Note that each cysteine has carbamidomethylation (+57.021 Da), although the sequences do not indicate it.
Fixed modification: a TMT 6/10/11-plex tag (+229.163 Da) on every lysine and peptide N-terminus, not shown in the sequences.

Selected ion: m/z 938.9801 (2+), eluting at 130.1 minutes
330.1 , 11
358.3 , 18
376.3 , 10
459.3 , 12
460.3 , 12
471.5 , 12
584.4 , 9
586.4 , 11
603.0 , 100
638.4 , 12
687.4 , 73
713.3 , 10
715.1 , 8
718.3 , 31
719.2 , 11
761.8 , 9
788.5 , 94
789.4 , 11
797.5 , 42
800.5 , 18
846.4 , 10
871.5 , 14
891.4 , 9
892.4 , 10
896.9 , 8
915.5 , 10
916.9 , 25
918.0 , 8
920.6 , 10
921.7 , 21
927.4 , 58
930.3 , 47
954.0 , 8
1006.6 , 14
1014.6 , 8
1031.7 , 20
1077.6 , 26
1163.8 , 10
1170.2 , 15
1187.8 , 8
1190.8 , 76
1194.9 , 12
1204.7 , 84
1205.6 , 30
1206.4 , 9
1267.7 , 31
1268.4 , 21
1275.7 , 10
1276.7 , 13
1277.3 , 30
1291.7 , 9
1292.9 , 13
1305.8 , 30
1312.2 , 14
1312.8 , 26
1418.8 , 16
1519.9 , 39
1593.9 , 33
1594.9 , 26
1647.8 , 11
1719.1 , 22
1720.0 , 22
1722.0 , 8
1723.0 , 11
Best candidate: QTIDIACYYMTLR, 99%
PTMs: only the fixed ones | Elemental formula: C80[13C]4H134N19[15N]O24S2 | Theoretical neutral mass: 1875.9426 Da | Precursor mass error: +1.6 ppm | Backbone bonds with an ion: 8 of 12 | Organism: Paratrimastix pyriformis | Observed mass: 1875.946 Da
Interpreted peaks:
| m/z | ion |
|---|---|
| 1190.8 | y9 |
| 687.4 | b4 |
| 930.3 | precursor-H2O(2+) |
| 1519.9 | y12 |
| 1305.8 | y10 |
| 1077.6 | y8 |
| 1031.7 | b7 |
| 800.5 | b5 |
| 358.3 | b1 |
| 1418.8 | y11 |
| 1006.6 | y7 |
| 871.5 | b6 |
| 1194.9 | b8 |
| 459.3 | b2 |
| 330.1 | a1 |
| 846.4 | y6 |
| 1014.6 | b7-NH3 |

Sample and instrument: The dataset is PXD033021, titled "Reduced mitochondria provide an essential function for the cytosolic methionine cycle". This one is from Paratrimastix pyriformis. Sample details: material: cells; tmt channels: differential centrifugation subcellular fractions (LOPIT). The proteins were cleaved with trypsin. The mass spectrometer used was Orbitrap Fusion, with CID as the fragmentation method. Fragment m/z values are accurate only to about 0.5.